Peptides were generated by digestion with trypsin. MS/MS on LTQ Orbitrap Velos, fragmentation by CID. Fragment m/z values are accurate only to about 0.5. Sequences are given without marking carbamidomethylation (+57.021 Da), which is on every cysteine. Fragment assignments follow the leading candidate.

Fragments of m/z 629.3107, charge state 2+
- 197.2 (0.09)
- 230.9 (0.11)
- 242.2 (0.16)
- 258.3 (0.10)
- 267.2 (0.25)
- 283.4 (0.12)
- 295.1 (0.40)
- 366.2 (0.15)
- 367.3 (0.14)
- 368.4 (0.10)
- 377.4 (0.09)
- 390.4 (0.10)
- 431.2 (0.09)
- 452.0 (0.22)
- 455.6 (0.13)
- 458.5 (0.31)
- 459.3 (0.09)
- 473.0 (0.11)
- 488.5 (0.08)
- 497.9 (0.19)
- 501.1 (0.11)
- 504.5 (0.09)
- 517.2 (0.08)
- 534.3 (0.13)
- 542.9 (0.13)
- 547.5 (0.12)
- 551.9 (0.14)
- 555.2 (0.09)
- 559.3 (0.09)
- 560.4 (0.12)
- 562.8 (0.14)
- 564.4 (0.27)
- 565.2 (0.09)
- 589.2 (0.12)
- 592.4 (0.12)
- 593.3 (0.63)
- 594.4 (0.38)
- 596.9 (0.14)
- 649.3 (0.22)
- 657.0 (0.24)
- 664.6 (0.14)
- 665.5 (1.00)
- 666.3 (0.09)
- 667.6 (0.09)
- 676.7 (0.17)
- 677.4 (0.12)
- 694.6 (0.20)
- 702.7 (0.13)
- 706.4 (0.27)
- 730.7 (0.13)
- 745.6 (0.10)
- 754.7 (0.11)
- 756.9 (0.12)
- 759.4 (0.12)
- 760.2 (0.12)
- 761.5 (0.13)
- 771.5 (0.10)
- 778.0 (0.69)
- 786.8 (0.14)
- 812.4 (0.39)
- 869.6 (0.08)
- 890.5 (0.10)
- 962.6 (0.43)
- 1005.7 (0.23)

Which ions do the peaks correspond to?
665.5 is b5; 593.3 is y6; 706.4 is y7; 1005.7 is b9; 534.3 is b4-18; 890.5 is b8; 869.6 is y8

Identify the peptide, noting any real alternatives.
* LFQYLGPADAY, probability 95%